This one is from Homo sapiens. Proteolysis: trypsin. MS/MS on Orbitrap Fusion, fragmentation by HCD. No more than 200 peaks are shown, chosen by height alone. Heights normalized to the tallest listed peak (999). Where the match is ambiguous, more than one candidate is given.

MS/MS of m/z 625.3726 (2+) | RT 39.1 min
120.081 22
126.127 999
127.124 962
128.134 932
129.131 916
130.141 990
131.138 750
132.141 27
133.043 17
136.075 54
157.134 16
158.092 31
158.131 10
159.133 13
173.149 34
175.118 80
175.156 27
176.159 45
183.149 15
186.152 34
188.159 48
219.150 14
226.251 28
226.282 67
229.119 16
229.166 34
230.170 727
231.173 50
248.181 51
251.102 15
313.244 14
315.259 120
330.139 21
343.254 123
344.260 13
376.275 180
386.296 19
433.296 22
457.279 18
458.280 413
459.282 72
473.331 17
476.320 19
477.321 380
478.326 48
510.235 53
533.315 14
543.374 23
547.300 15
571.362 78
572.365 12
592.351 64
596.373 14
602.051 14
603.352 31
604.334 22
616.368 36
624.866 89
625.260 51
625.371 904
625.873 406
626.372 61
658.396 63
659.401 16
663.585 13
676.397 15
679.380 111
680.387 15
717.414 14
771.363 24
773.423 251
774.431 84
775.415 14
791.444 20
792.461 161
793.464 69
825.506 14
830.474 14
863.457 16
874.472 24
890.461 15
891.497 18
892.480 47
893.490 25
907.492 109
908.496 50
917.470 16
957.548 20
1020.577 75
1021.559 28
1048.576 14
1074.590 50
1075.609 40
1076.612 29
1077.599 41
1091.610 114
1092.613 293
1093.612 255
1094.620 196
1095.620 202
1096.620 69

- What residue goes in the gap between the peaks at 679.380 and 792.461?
  With a residue mass of 113.084, leucine or isoleucine (L/I) matches the gap of 113.081.

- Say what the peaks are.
  126.127 reporter
127.124 reporter
128.134 reporter
129.131 reporter
130.141 reporter
131.138 reporter
132.141 reporter isotope
229.119 internal-DL
230.170 whole tag
231.173 whole tag isotope
315.259 a1+
343.254 b1+
344.260 b1+ isotope
376.275 y1+
458.280 b2+
459.282 b2+ isotope
477.321 y2+
478.326 y2+ isotope
543.374 a3+
571.362 b3+
572.365 b3+ isotope
592.351 y3+
616.368 p-H2O++
625.371 p++
625.873 p++ isotope
626.372 p++ 2nd isotope
658.396 b4+
659.401 b4+ isotope
679.380 y4+
680.387 y4+ isotope
773.423 b5+
774.431 b5+ isotope
792.461 y5+
793.464 y5+ isotope
874.472 b6+
890.461 y6-NH3+
907.492 y6+
908.496 y6+ isotope

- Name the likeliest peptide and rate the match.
    [TMT6plex]-LDLSDTK[TMT6plex] [very high]

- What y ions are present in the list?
  y1, y2, y3, y4, y5 and y6.

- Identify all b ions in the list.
  b1, b2, b3, b4, b5 and b6.

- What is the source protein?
  Retinol dehydrogenase 11 (RDH11, Q8TC12), residues 99 to 105 (not unique: other genes encoding it, 1).